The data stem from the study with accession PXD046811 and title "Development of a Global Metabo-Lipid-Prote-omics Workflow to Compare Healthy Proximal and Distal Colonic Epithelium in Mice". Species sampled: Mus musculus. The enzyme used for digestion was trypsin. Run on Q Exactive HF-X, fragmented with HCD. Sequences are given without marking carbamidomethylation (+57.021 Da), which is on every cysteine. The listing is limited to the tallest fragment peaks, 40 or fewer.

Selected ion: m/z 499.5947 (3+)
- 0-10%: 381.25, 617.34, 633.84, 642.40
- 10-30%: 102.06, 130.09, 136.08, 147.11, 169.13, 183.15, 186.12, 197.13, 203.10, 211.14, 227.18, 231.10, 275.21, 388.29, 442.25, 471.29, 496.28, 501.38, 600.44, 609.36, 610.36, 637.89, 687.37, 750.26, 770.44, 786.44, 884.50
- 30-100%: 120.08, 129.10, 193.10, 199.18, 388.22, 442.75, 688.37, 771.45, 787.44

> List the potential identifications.
TEM(+15.99)ENEFVLIKK (prob. 99%)

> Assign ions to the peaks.
immonium E = 102.06, immonium F = 120.08, y1-H2O = 129.10, y1-NH3 = 130.09, y1 = 147.11, a2 = 203.10, b2 = 231.10, y2 = 275.21, y3 = 388.29, y4 = 501.38, y5 = 600.44, y10++ = 633.84, b6 = 750.26
Another precursor seems to contribute: LPVALDPGSK (2+, m/z 498.79): b2 = 211.14, b4 = 381.25, y4 = 388.22, b6 = 609.36, y7 = 687.37, y8 = 786.44